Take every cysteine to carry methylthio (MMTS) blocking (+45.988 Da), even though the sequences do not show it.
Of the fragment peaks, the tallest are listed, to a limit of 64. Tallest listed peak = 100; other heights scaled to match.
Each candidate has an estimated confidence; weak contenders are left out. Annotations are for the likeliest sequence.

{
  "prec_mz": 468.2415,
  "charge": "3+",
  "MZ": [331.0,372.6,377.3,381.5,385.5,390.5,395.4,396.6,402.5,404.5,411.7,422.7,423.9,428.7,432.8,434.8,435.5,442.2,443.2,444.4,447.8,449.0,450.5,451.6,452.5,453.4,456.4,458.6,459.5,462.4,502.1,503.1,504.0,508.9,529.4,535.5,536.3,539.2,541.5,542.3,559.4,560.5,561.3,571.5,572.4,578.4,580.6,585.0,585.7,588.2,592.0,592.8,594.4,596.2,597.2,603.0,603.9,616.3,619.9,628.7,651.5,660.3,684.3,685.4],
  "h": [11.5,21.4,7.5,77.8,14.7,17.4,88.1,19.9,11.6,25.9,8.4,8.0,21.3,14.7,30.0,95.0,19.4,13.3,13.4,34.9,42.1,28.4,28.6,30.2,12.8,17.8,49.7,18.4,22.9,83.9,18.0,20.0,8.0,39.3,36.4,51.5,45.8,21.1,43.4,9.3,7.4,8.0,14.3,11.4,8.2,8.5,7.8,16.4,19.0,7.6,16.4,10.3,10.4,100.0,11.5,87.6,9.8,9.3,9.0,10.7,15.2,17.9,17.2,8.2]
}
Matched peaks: 539.2: y5; 596.2: y6; 422.7: y8(2+); 451.6: y9(2+); 502.1: b4; 559.4: b5; 660.3: b6; 432.8: b8(2+); 578.4: b11(2+); 377.3: y3-H2O; 395.4: y3 or b7-H2O(2+); 462.4: precursor-H2O(3+); 597.2: y6 iso1
Call: RTPFGTFGGSFTK
Confidence: very strong, 98%
Formula: C65H95N17O18; Calculated monoisotopic mass: 1401.7041 Da; Precursor mass error: -1.0 ppm; Backbone bonds with an ion: 6 of 12; Protein: 3-ketoacyl-CoA thiolase, mitochondrial (BEMITA_LOCUS1918, A0A9P0A1J3); Residues: 15-27; Species: Bemisia tabaci; Precursor neutral mass: 1401.703 Da; Order not shown by the fragments: R1-F4, G9-F11, T12-K13

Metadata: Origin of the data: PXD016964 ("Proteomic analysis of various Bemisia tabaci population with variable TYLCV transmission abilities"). Species: Bemisia tabaci. Sample conditions: material: whole adult insects; medium: cotton seedlings. Proteins were digested with trypsin. The measurements were made on LTQ Orbitrap Velos. MS2 resolution: low (0.5 m/z tolerance).